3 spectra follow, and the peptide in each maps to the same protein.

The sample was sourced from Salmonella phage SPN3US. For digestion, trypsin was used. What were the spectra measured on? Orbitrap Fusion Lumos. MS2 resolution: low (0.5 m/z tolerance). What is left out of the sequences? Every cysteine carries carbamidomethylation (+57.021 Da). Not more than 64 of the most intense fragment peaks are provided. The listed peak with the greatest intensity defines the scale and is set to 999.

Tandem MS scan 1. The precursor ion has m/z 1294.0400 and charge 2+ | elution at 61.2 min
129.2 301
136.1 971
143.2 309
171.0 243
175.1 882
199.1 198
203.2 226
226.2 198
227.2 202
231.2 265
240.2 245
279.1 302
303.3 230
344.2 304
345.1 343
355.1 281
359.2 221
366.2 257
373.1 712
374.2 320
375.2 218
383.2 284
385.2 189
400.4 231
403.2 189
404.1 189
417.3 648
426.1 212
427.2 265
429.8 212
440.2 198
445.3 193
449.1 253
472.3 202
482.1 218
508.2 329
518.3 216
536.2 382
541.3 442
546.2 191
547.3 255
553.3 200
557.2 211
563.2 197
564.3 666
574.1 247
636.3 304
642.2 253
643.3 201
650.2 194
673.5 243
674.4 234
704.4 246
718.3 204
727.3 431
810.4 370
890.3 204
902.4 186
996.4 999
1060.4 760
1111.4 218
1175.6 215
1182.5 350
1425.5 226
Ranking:
1) GLYDSCSSLDNEADGEM(+15.99)YFNKR (99%)
Annotated peaks:
129.2 301 unknown
136.1 971 immonium Y
143.2 309 a2
171.0 243 b2
175.1 882 y1
199.1 198 unknown
203.2 226 unknown
226.2 198 unknown
227.2 202 unknown
231.2 265 unknown
240.2 245 unknown
279.1 302 unknown
303.3 230 y2
344.2 304 unknown
345.1 343 unknown
355.1 281 unknown
359.2 221 unknown
366.2 257 unknown
373.1 712 unknown
374.2 320 unknown
375.2 218 unknown
383.2 284 unknown
385.2 189 unknown
400.4 231 unknown
403.2 189 unknown
404.1 189 unknown
417.3 648 y3
426.1 212 unknown
427.2 265 unknown
429.8 212 unknown
440.2 198 unknown
445.3 193 unknown
449.1 253 b4
472.3 202 unknown
482.1 218 unknown
508.2 329 a5
518.3 216 b5-H2O
536.2 382 b5
541.3 442 unknown
546.2 191 y4-H2O
547.3 255 y4-NH3
553.3 200 unknown
557.2 211 unknown
563.2 197 unknown
564.3 666 y4
574.1 247 unknown
636.3 304 unknown
642.2 253 unknown
643.3 201 unknown
650.2 194 unknown
673.5 243 unknown
674.4 234 unknown
704.4 246 unknown
718.3 204 unknown
727.3 431 y5
810.4 370 unknown
890.3 204 unknown
902.4 186 unknown
996.4 999 unknown
1060.4 760 y8
1111.4 218 unknown
1175.6 215 y9
1182.5 350 unknown
1425.5 226 unknown

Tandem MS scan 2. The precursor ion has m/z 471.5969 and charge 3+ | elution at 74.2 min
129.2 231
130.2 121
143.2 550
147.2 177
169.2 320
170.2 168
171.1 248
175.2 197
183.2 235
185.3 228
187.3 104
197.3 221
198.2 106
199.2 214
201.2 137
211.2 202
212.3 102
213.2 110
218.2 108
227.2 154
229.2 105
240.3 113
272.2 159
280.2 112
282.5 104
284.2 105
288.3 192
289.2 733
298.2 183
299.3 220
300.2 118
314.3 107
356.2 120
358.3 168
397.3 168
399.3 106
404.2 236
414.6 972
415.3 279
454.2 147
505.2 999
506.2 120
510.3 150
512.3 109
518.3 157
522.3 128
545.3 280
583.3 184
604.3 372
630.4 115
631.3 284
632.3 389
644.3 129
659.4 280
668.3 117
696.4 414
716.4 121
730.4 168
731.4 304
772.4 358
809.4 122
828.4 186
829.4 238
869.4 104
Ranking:
1) IPSLVGELVTDNR (99%)
Annotated peaks:
129.2 231 unknown
130.2 121 unknown
143.2 550 unknown
147.2 177 unknown
169.2 320 unknown
170.2 168 unknown
171.1 248 unknown
175.2 197 y1
183.2 235 a2
185.3 228 unknown
187.3 104 unknown
197.3 221 unknown
198.2 106 unknown
199.2 214 unknown
201.2 137 unknown
211.2 202 b2
212.3 102 unknown
213.2 110 unknown
218.2 108 unknown
227.2 154 unknown
229.2 105 unknown
240.3 113 unknown
272.2 159 y2-NH3
280.2 112 b3-H2O
282.5 104 unknown
284.2 105 b6++
288.3 192 unknown
289.2 733 y2
298.2 183 b3
299.3 220 unknown
300.2 118 unknown
314.3 107 unknown
356.2 120 unknown
358.3 168 unknown
397.3 168 unknown
399.3 106 unknown
404.2 236 y3
414.6 972 unknown
415.3 279 unknown
454.2 147 unknown
505.2 999 y4
506.2 120 y4 isotope
510.3 150 b5
512.3 109 unknown
518.3 157 unknown
522.3 128 unknown
545.3 280 unknown
583.3 184 unknown
604.3 372 y5
630.4 115 unknown
631.3 284 unknown
632.3 389 unknown
644.3 129 unknown
659.4 280 unknown
668.3 117 unknown
696.4 414 b7
716.4 121 unknown
730.4 168 unknown
731.4 304 unknown
772.4 358 unknown
809.4 122 b8
828.4 186 unknown
829.4 238 unknown
869.4 104 unknown

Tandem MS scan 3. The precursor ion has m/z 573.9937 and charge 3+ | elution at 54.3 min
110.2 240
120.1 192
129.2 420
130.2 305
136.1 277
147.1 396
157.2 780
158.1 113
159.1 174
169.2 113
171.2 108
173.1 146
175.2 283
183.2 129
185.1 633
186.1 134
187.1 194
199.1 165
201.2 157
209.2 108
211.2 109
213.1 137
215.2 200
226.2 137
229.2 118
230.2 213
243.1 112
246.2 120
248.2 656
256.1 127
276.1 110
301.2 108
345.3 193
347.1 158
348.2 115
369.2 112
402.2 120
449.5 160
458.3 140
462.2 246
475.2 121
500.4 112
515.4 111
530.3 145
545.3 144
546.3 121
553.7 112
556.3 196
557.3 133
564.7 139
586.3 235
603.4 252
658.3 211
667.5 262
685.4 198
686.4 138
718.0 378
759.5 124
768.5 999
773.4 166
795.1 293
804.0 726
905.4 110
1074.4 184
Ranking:
1) LATTQVRPLYDTITK (99%)
Annotated peaks:
110.2 240 unknown
120.1 192 unknown
129.2 420 y1-H2O
130.2 305 unknown
136.1 277 immonium Y
147.1 396 y1
157.2 780 a2
158.1 113 unknown
159.1 174 unknown
169.2 113 unknown
171.2 108 unknown
173.1 146 unknown
175.2 283 unknown
183.2 129 unknown
185.1 633 b2
186.1 134 unknown
187.1 194 unknown
199.1 165 unknown
201.2 157 unknown
209.2 108 unknown
211.2 109 unknown
213.1 137 unknown
215.2 200 unknown
226.2 137 unknown
229.2 118 unknown
230.2 213 y2-H2O
243.1 112 unknown
246.2 120 unknown
248.2 656 y2
256.1 127 unknown
276.1 110 unknown
301.2 108 unknown
345.3 193 unknown
347.1 158 unknown
348.2 115 unknown
369.2 112 b4-H2O
402.2 120 unknown
449.5 160 unknown
458.3 140 unknown
462.2 246 y4
475.2 121 unknown
500.4 112 unknown
515.4 111 b5
530.3 145 unknown
545.3 144 unknown
546.3 121 unknown
553.7 112 y9++
556.3 196 unknown
557.3 133 unknown
564.7 139 unknown
586.3 235 unknown
603.4 252 y10++
658.3 211 unknown
667.5 262 y11++
685.4 198 unknown
686.4 138 unknown
718.0 378 y12++
759.5 124 unknown
768.5 999 y13++
773.4 166 unknown
795.1 293 unknown
804.0 726 y14++
905.4 110 unknown
1074.4 184 unknown

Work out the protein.
Putative helicase (SPN3US_0073, G5DEG6).

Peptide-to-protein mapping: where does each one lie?
LATTQVRPLYDTITK (80-94), IPSLVGELVTDNR (173-185), GLYDSCSSLDNEADGEMYFNKR (434-455).

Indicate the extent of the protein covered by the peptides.
50 of 520 residues (10%).